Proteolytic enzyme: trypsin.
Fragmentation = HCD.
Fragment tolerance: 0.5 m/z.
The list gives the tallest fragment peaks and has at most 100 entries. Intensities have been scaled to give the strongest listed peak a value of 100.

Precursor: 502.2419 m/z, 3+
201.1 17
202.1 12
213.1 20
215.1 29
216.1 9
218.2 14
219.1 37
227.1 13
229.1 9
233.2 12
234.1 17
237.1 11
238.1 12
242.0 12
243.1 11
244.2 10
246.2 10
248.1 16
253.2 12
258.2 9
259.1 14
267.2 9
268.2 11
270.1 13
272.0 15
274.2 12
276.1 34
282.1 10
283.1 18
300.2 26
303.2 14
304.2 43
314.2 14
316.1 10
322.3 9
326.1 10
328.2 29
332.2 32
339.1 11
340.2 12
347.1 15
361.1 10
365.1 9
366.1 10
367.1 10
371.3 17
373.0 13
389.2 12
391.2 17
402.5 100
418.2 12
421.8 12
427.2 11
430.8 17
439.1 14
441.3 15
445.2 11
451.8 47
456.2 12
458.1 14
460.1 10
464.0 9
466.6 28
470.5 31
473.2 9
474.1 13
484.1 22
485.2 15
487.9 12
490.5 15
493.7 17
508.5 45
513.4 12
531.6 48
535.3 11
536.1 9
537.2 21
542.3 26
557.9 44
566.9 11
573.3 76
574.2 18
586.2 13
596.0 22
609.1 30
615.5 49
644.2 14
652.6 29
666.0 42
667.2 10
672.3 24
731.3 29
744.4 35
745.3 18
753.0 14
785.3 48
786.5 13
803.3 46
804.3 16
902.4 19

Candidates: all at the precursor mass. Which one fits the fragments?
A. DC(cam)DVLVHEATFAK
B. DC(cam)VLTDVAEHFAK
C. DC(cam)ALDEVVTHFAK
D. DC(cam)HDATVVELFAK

DC(cam)DVLVHEATFAK, candidate A. A count of matched b and y ions gives 18 for A, 8 for B, 9 for C and 7 for D.

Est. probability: 99%
Marked peaks: 218.2 y2 | 365.1 y3 | 537.2 y5 | 803.3 y7 | 402.5 y7 2+ | 902.4 y8 | 451.8 y8 2+ | 508.5 y9 2+ | 557.9 y10 2+ | 615.5 y11 2+ | 276.1 b2 | 391.2 b3 | 248.1 a2 | 804.3 y7 isotope